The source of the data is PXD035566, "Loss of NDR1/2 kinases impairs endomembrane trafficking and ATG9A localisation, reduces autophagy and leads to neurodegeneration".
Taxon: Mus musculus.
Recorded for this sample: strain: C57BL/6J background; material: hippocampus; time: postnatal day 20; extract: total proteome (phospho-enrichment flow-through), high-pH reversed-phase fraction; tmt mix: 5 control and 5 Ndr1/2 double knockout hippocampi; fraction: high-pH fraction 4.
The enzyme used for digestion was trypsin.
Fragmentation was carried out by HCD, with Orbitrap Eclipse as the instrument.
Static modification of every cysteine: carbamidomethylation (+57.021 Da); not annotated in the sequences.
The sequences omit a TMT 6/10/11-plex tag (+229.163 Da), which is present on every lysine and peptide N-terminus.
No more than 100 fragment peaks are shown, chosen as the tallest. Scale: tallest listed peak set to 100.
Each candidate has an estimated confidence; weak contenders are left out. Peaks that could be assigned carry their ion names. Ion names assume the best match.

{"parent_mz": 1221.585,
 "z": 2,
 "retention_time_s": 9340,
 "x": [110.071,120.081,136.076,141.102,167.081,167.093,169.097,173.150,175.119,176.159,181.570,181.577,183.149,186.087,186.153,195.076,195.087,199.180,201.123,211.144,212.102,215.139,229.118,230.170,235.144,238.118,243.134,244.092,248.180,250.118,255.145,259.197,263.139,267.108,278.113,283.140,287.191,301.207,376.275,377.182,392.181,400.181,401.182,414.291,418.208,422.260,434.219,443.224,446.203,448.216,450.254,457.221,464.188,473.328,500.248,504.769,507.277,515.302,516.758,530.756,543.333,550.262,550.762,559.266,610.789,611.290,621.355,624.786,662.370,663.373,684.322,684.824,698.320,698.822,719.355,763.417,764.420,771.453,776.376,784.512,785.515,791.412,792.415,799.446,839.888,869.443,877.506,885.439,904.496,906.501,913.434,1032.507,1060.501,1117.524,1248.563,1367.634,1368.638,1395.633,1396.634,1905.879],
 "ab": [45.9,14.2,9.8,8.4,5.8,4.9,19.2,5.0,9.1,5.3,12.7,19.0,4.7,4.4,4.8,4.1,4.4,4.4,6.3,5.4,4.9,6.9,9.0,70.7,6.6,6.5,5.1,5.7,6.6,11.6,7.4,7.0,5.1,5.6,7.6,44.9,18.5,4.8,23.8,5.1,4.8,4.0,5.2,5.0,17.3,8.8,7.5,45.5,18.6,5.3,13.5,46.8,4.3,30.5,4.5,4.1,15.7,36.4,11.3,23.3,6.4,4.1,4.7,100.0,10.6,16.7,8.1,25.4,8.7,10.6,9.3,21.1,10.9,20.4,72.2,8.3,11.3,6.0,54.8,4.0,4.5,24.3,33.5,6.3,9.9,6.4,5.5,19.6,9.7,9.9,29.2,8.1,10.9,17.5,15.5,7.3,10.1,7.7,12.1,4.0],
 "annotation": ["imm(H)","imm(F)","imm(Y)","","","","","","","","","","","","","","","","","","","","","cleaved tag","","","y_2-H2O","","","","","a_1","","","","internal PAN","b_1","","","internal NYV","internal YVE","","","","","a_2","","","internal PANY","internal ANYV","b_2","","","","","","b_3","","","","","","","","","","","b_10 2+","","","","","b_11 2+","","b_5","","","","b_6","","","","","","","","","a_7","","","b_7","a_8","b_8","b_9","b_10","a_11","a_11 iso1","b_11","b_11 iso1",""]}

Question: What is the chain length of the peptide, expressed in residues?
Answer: Number of residues: 20.

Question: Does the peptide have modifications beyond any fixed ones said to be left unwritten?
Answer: Modifications to report: none.

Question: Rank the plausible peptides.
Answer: GYGPDGHFGMFPANYVELIE
P(correct): 99%

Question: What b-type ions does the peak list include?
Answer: b1, b2, b3, b5, b6, b7, b8, b9, b10 and b11.